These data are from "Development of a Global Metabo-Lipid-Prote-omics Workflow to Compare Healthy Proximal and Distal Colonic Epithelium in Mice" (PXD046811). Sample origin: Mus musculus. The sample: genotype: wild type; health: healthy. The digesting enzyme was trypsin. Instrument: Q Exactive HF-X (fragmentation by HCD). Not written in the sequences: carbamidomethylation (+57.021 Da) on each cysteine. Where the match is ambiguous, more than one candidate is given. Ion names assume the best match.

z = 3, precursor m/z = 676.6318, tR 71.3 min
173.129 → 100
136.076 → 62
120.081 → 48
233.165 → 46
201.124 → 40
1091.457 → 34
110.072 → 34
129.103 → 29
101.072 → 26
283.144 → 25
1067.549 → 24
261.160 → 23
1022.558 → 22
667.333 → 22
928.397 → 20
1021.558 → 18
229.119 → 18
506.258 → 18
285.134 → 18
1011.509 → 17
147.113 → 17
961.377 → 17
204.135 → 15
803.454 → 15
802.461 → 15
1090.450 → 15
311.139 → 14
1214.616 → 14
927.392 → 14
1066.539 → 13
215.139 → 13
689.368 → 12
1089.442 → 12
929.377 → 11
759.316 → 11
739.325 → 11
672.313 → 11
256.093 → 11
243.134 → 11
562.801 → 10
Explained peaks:
| m/z | ion |
|---|---|
| 147.113 | y1 |
| 672.313 | y6 |
| 961.377 | y8 |
| 1089.442 | y9 |
| 759.316 | y13(2+) |
| 201.124 | b2 |
| 129.103 | y1-18 |
| 173.129 | a2 |
| 101.072 | imm Q |
| 110.072 | imm H |
| 120.081 | imm F |
| 136.076 | imm Y |
| 1090.450 | y9 iso1 |
Candidates:
1) TVYFAEEVQCEGN(-17.03)SFHK (0.35)
Observed mass: 2026.874 Da